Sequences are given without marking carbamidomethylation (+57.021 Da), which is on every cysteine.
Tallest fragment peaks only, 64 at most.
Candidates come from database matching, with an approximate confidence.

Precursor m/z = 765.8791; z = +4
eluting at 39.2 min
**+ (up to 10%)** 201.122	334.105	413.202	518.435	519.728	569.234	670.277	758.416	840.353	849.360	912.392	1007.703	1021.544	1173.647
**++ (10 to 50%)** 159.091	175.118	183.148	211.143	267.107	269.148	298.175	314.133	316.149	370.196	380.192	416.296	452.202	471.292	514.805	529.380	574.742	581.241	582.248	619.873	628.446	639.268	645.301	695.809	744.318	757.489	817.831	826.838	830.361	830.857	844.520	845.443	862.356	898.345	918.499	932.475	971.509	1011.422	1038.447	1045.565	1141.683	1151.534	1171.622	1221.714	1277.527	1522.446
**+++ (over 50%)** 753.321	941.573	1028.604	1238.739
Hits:
  GAWHEW[+15.9949]DIHEIDM[+15.9949]AVPLSPSEVLLKR, 70%
Precursor neutral mass: 3059.487 Da
Peak assignments:
159.091 imm(W)
175.118 y_1
183.148 int PL-CO
201.122 int LS
211.143 int PL
267.107 int HE
298.175 int PLS
314.133 int PSE
316.149 int SEV
334.105 int DM[+15.9949]A
380.192 int IHE
413.202 int PSEV
416.296 y_3
452.202 b_4
471.292 y_8++
514.805 y_9++
529.380 y_4
574.742 b_9++
581.241 b_5
619.873 y_11++
628.446 y_5
639.268 b_10++
695.809 b_11++
744.318 b_12-H2O++
753.321 b_12++
757.489 y_6
817.831 b_13-H2O++
826.838 b_13++
844.520 y_7
862.356 b_14++
898.345 b_7
941.573 y_8
1011.422 b_8
1028.604 y_9
1141.683 y_10
1221.714 y_11-NH3
1238.739 y_11
1277.527 b_10

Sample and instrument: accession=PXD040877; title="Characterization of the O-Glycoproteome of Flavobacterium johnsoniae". Sample: Flavobacterium johnsoniae UW101. Recorded for this sample: strain: UW101; material: soluble fraction; extract: SDS-PAGE gel bands, trypsin digest. Proteins were cut into peptides with trypsin. Measured on Orbitrap Fusion Lumos.